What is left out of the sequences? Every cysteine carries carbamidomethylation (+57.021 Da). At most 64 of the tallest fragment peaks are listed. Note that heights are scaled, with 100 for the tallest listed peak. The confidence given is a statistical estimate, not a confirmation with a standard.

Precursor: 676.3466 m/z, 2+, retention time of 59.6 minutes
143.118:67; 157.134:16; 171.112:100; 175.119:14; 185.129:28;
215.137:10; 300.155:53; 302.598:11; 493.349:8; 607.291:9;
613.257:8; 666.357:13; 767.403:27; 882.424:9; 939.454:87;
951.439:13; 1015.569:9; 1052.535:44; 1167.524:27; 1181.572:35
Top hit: AVEIGDTGYIASR
Confidence: high, 99%
Calculated mass: 1350.6779 Da
Matched intensity: 84%
Cleavages seen: 7 of 12
Order taken from the database: A1-V2, G8-S12
Explained peaks:
* 171.112 = b2
* 939.454 = y9
* 143.118 = a2
* 300.155 = b3
* 1052.535 = y10
* 1181.572 = y11
* 185.129 = internal IA
* 767.403 = y7
* 157.134 = internal IA-CO
* 175.119 = y1
* 666.357 = y6
* 882.424 = y8

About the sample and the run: Organism of origin: Microbacterium sp. Sample conditions: strain: Viu2A. Digestion enzyme: trypsin. MS used: Q Exactive HF.